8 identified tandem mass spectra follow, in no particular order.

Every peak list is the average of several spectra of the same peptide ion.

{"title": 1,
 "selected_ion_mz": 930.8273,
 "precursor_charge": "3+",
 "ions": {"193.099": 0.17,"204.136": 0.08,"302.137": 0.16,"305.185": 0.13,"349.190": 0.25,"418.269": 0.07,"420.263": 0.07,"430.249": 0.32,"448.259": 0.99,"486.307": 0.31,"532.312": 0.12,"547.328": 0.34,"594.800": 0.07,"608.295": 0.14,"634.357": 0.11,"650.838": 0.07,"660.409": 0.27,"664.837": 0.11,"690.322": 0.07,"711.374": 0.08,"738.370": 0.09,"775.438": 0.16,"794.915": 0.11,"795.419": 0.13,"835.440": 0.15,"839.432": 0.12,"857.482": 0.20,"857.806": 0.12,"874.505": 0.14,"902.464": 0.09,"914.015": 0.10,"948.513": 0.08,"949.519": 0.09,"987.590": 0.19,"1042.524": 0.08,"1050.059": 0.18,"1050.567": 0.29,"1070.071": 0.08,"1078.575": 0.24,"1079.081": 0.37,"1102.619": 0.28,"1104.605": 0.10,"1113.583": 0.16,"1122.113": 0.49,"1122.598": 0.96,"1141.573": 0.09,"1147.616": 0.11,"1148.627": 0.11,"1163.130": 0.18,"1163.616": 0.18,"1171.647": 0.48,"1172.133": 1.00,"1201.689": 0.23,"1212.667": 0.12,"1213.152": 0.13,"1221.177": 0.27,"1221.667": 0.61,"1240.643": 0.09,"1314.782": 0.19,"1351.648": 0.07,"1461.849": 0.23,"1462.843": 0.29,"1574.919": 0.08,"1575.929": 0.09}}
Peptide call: GYKVVSGGTDN[Deamidated]HLFLVDLVDKNLTGK [99%]
Chemical formula: C125H200N32O40
Calculated mass: 2789.4600 Da
Share of listed intensity explained: 70%
Protein match: Serine hydroxymethyltransferase (glyA, P0A825)
Order not fixed by the main ion series: G1-K3, G8-D10, N11-H12, G25-K26
Peak assignments:
| m/z | ion |
|---|---|
| 193.099 | a2 |
| 204.136 | y2 |
| 305.185 | y3 |
| 349.190 | b3 |
| 418.269 | y4 |
| 420.263 | a4 |
| 430.249 | b4-H2O |
| 448.259 | b4 |
| 532.312 | y5 |
| 547.328 | b5 |
| 634.357 | b6 |
| 660.409 | y6 |
| 775.438 | y7 |
| 795.419 | b15²⁺ |
| 857.482 | y8-NH3 |
| 874.505 | y8 |
| 902.464 | b17²⁺ |
| 914.015 | y16²⁺ |
| 987.590 | y9 |
| 1050.567 | y19²⁺ |
| 1070.071 | y20-H2O²⁺ |
| 1079.081 | y20²⁺ |
| 1102.619 | y10 |
| 1113.583 | y21-H2O²⁺ |
| 1122.598 | y21²⁺ |
| 1163.130 | y22-H2O²⁺ |
| 1163.616 | y22-NH3²⁺ |
| 1172.133 | y22²⁺ |
| 1201.689 | y11 |
| 1212.667 | y23-H2O²⁺ |
| 1213.152 | y23-NH3²⁺ |
| 1221.667 | y23²⁺ |
| 1314.782 | y12 |
| 1461.849 | y13 |
| 1462.843 | y13 iso1 |
| 1574.919 | y14 |
| 1575.929 | y14 iso1 |

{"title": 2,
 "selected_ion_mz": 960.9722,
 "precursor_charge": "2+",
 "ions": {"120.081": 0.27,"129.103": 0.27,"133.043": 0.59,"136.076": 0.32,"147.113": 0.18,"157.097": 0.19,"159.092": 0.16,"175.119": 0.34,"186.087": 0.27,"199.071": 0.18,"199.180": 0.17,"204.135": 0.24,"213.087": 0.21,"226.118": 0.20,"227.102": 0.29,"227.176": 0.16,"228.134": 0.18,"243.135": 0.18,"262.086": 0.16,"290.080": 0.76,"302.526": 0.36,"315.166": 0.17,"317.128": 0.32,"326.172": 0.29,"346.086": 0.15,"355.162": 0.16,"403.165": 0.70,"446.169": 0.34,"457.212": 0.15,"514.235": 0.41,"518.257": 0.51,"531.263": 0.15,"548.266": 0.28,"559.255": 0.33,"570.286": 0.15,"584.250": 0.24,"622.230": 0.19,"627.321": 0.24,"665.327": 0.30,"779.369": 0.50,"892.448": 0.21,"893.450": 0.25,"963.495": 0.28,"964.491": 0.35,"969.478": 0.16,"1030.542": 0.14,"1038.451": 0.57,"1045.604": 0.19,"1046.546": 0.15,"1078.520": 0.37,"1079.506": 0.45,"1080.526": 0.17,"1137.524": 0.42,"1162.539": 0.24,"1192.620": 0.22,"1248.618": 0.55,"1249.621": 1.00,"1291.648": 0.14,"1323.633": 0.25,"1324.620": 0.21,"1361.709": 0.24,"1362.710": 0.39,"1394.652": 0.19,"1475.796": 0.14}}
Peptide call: GVC[Carbamidomethyl]ELLGLDALN[Deamidated]FANEGK [99%]
Chemical formula: C83H133N21O29S
Calculated mass: 1919.9299 Da
Share of listed intensity explained: 41%
Protein match: Carbamoyl dehydratase HypE (hypE, P24193)
Order not fixed by the main ion series: G1-V2, L11-N12, A14-E16
Peak assignments:
| m/z | ion |
|---|---|
| 120.081 | imm. F |
| 129.103 | a2 |
| 133.043 | imm. C(cam) |
| 147.113 | y1 |
| 157.097 | b2 |
| 204.135 | y2 |
| 315.166 | y3-H2O |
| 317.128 | b3 |
| 403.165 | int(C[Carbamidomethyl]EL) |
| 446.169 | b4 |
| 518.257 | y5 |
| 531.263 | y10-H2O²⁺ |
| 559.255 | b5 |
| 665.327 | y6 |
| 893.450 | y8 |
| 964.491 | y9 |
| 1079.506 | y10 |
| 1080.526 | y10 iso1 |
| 1192.620 | y11 |
| 1249.621 | y12 |
| 1362.710 | y13 |
| 1475.796 | y14 |

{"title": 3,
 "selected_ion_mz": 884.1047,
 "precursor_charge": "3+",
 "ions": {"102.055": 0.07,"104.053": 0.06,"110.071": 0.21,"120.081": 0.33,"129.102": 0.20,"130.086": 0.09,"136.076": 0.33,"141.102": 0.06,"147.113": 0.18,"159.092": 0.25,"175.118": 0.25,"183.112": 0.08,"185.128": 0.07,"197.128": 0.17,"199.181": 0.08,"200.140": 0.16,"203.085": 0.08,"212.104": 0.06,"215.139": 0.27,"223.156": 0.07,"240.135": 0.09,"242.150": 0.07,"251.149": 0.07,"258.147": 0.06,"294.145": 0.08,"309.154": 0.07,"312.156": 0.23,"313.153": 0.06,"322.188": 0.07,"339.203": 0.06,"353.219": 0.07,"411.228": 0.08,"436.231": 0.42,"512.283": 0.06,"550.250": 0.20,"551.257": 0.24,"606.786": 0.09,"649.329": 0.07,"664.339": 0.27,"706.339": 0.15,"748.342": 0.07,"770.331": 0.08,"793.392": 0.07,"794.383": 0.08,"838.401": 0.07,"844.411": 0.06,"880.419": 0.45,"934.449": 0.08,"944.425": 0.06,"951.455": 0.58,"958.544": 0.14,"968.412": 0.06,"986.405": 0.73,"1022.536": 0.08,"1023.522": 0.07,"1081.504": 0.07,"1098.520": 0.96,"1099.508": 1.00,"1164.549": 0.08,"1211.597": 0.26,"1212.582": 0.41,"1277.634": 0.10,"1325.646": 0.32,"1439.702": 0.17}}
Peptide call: HIN[Deamidated]TTSDSEILLNIFASELDNFR [99%]
Chemical formula: C116H180N30O41
Calculated mass: 2649.2922 Da
Share of listed intensity explained: 64%
Protein match: Amidophosphoribosyltransferase (purF, P0AG16)
Order not fixed by the main ion series: H1-I2, N3-D7, S8-E9
Peak assignments:
| m/z | ion |
|---|---|
| 102.055 | imm. E |
| 110.071 | imm. H |
| 120.081 | imm. F |
| 175.118 | y1 |
| 223.156 | a2 |
| 251.149 | b2 |
| 322.188 | y2 |
| 436.231 | y3 |
| 550.250 | b10²⁺ |
| 551.257 | y4 |
| 606.786 | b11²⁺ |
| 664.339 | y5 |
| 770.331 | b7 |
| 793.392 | y6 |
| 880.419 | y7 |
| 951.455 | y8 |
| 968.412 | b9-H2O |
| 986.405 | b9 |
| 1098.520 | y9 |
| 1099.508 | b10 |
| 1211.597 | y10 |
| 1212.582 | b11 |
| 1325.646 | b12 |
| 1439.702 | b13 |

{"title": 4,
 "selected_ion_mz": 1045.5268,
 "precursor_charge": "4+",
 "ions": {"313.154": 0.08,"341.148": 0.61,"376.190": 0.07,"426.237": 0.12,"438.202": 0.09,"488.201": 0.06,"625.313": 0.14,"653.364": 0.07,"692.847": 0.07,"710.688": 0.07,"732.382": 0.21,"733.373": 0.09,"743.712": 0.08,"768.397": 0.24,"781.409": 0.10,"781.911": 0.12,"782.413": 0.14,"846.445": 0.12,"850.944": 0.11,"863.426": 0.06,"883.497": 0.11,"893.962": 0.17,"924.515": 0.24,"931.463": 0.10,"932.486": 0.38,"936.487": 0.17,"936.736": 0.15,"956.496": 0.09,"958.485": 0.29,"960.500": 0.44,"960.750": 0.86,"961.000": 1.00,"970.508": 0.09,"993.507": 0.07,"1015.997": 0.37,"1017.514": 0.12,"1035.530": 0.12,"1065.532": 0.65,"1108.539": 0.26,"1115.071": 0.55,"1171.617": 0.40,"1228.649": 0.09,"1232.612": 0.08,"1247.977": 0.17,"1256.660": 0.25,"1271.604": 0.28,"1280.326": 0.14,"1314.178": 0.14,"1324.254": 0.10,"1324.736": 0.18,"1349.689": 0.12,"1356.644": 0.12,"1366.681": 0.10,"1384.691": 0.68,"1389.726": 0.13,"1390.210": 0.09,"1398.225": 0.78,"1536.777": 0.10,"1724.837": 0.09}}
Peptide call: GPGEPPPTLFDYLPADGLLVVDESHVTIPQIGGMYRGDR [98%]
Chemical formula: C188H288N48O58S
Calculated mass: 4178.0783 Da
Share of listed intensity explained: 62%
Protein match: UvrABC system protein B (uvrB, P0A8F8)
Order not fixed by the main ion series: G1-E4, P6-L9, S24-H25, T27-I28, P29-R39
Peak assignments:
| m/z | ion |
|---|---|
| 313.154 | a4 |
| 341.148 | b4 |
| 376.190 | int(LFD) |
| 438.202 | b5 |
| 625.313 | y11²⁺ |
| 653.364 | int(PPPTLF) |
| 710.688 | y19³⁺ |
| 732.382 | y13²⁺ |
| 743.712 | y20³⁺ |
| 781.409 | y21³⁺ |
| 781.911 | y14²⁺ |
| 782.413 | y14²⁺ iso1 |
| 846.445 | b9 |
| 893.962 | y16²⁺ |
| 932.486 | y26³⁺ |
| 958.485 | y17²⁺ |
| 993.507 | b10 |
| 1015.997 | y18²⁺ |
| 1065.532 | y19²⁺ |
| 1108.539 | b11 |
| 1115.071 | y20²⁺ |
| 1171.617 | y21²⁺ |
| 1247.977 | y34³⁺ |
| 1256.660 | y23²⁺ |
| 1271.604 | b12 |
| 1280.326 | y35³⁺ |
| 1314.178 | y24²⁺ |
| 1349.689 | y25²⁺ |
| 1366.681 | b13-H2O |
| 1384.691 | b13 |
| 1389.726 | y26-NH3²⁺ |
| 1390.210 | y26-NH3²⁺ iso1 |
| 1398.225 | y26²⁺ |
| 1724.837 | b17 |

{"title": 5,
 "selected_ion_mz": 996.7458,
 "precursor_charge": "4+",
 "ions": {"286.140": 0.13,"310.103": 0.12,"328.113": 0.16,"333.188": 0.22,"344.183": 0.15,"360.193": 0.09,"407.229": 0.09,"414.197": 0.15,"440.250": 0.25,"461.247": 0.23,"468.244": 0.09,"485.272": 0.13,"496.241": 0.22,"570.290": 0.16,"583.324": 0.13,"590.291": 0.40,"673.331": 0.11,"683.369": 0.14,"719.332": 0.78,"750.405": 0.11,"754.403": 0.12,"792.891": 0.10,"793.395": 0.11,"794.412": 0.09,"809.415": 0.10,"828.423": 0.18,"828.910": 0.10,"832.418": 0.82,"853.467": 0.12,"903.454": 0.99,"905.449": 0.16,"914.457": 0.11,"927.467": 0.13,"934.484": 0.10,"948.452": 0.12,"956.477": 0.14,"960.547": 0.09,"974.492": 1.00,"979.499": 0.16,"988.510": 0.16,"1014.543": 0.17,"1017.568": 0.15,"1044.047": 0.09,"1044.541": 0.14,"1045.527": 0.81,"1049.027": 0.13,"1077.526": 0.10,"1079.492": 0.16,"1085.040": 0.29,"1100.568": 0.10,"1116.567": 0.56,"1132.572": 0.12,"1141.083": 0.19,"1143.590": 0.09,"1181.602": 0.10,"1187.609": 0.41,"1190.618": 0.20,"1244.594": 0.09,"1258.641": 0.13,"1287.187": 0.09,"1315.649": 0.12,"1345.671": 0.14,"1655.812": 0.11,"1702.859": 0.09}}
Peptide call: GIDQVGLAVAEMDRVTQQN[Deamidated]AALVEESAAAAAALEEQASR [99%]
Chemical formula: C165H275N49O63S
Calculated mass: 3982.9542 Da
Share of listed intensity explained: 65%
Protein match: Methyl-accepting chemotaxis protein I (tsr, P02942)
Order not fixed by the main ion series: G1-D3, V5-G6, A10-T16, L22-E25, A37-R39
Peak assignments:
| m/z | ion |
|---|---|
| 286.140 | b3 |
| 333.188 | y3 |
| 414.197 | b4 |
| 461.247 | y4 |
| 496.241 | b5-NH3 |
| 570.290 | b6 |
| 590.291 | y5 |
| 673.331 | y14²⁺ |
| 683.369 | b7 |
| 719.332 | y6 |
| 754.403 | b8 |
| 828.423 | b16²⁺ |
| 832.418 | y7 |
| 853.467 | b9 |
| 903.454 | y8 |
| 956.477 | b18²⁺ |
| 974.492 | y9 |
| 979.499 | y20²⁺ |
| 1045.527 | y10 |
| 1077.526 | y31³⁺ |
| 1085.040 | b21²⁺ |
| 1116.567 | y11 |
| 1132.572 | b22-H2O²⁺ |
| 1187.609 | y12 |
| 1258.641 | y13 |
| 1345.671 | y14 |

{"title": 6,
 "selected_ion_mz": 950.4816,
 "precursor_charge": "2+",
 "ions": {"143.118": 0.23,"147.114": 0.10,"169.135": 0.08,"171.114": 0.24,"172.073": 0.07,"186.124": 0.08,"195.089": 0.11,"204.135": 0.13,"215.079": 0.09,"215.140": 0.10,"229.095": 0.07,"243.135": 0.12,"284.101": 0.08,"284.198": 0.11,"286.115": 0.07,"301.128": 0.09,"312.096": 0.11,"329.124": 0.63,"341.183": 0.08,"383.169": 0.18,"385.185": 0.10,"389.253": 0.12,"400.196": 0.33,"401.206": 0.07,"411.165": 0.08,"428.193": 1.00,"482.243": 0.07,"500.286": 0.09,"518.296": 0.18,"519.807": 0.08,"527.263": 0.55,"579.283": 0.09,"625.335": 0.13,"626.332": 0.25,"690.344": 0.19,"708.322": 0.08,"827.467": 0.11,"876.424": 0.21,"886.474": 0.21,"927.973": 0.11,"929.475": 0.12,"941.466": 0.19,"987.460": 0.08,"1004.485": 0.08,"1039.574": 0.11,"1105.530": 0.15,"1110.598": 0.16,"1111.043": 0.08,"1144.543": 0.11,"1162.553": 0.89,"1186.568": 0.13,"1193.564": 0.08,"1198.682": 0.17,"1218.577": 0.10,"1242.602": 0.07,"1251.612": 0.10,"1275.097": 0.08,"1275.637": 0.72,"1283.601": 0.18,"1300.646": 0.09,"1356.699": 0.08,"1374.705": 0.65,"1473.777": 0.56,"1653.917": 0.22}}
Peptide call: [Acetyl]-GNNVVVLGTQWGDEGKGK [99%]
Chemical formula: C82H130N24O28
Calculated mass: 1898.9486 Da
Share of listed intensity explained: 38%
Protein match: Adenylosuccinate synthetase (purA, P0A7D4)
Order not fixed by the main ion series: G1-V4, G12-D13, G15-K16
Peak assignments:
| m/z | ion |
|---|---|
| 147.114 | y1 |
| 186.124 | y2-H2O |
| 204.135 | y2 |
| 389.253 | y4 |
| 500.286 | y5-H2O |
| 518.296 | y5 |
| 625.335 | b6 |
| 690.344 | y7 |
| 876.424 | y8 |
| 987.460 | y9-NH3 |
| 1004.485 | y9 |
| 1105.530 | y10 |
| 1144.543 | y11-H2O |
| 1162.553 | y11 |
| 1275.637 | y12 |
| 1356.699 | y13-H2O |
| 1374.705 | y13 |
| 1473.777 | y14 |

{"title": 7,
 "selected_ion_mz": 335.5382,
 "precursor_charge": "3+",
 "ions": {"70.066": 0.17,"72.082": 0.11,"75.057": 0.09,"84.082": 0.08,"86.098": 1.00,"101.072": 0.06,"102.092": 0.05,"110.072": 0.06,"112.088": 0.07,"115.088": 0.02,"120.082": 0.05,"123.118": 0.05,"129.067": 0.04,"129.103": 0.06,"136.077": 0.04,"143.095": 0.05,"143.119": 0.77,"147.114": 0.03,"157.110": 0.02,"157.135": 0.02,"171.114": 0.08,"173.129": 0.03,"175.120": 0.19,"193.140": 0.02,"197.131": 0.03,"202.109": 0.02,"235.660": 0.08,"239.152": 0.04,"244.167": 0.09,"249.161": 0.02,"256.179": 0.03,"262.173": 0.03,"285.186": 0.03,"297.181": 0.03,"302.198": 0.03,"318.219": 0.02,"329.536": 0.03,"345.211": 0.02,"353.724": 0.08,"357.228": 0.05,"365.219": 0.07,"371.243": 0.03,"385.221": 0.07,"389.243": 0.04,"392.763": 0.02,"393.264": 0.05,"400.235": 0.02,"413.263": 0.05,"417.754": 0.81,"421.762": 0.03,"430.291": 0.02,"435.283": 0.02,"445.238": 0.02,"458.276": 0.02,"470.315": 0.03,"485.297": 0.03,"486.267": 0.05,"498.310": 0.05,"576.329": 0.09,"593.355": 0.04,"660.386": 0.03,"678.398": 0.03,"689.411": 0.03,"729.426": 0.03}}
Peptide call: GIGALYVRR [99%]
Chemical formula: C45H77N15O11
Calculated mass: 1003.5927 Da
Share of listed intensity explained: 67%
Protein match: Cysteine desulfurase IscS (iscS, P0A6B7)
Order not fixed by the main ion series: G1-I2, V7-R8
Peak assignments:
| m/z | ion |
|---|---|
| 72.082 | imm. V |
| 86.098 | imm. L/I |
| 101.072 | int(GA-CO) |
| 112.088 | imm. R-NH3 |
| 129.067 | int(GA) |
| 136.077 | imm. Y |
| 143.119 | a2 |
| 157.110 | y1-H2O |
| 171.114 | b2 |
| 175.120 | y1 |
| 256.179 | int(VR) |
| 297.181 | y4²⁺ |
| 329.536 | p-H2O³⁺ |
| 345.211 | y5-NH3²⁺ |
| 353.724 | y5²⁺ |
| 389.243 | y6²⁺ |
| 413.263 | y3-NH3 |
| 417.754 | y7²⁺ |
| 430.291 | y3 |
| 576.329 | y4-NH3 |
| 593.355 | y4 |
| 689.411 | y5-NH3 |

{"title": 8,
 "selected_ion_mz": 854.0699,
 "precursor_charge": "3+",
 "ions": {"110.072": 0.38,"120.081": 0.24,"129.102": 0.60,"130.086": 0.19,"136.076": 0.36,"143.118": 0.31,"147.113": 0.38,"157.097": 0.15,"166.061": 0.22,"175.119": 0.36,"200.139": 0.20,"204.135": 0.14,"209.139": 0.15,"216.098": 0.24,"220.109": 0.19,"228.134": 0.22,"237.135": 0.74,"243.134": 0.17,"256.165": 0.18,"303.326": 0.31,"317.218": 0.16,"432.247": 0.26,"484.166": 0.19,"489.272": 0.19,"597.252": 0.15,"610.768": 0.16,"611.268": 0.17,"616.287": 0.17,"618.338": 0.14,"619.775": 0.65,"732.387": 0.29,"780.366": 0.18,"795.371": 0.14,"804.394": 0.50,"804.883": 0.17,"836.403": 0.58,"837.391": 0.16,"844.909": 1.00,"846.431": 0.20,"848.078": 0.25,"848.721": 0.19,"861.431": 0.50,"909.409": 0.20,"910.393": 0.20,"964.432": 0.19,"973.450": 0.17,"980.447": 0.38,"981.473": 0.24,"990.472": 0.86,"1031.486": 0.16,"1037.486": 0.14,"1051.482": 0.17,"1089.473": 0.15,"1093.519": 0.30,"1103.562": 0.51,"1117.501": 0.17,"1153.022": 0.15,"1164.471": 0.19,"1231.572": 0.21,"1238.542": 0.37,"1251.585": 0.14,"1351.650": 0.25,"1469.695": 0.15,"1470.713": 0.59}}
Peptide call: GVVAC[Carbamidomethyl]SAGN[Deamidated]HAQGVSLSC[Carbamidomethyl]AMLGIDGK [90%]
Chemical formula: C104H174N32O37S3
Calculated mass: 2559.1880 Da
Share of listed intensity explained: 22%
Protein match: L-threonine dehydratase catabolic TdcB (tdcB, P0AGF6)
Order not fixed by the main ion series: G1-V2, S6-V14, S15-L16, S17-L21, I23-D24
Peak assignments:
| m/z | ion |
|---|---|
| 110.072 | imm. H |
| 129.102 | a2 |
| 130.086 | y1-NH3 |
| 147.113 | y1 |
| 157.097 | b2 |
| 204.135 | y2 |
| 216.098 | int(SAG) |
| 256.165 | b3 |
| 432.247 | y4 |
| 489.272 | y5 |
| 597.252 | b13-NH3²⁺ |
| 848.078 | p-H2O³⁺ |
| 1037.486 | y21²⁺ |
| 1051.482 | y10 |
| 1117.501 | y22²⁺ |
| 1153.022 | y23²⁺ |
| 1251.585 | y12 |

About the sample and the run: The specimen is from Escherichia coli. MS/MS fragmentation: HCD.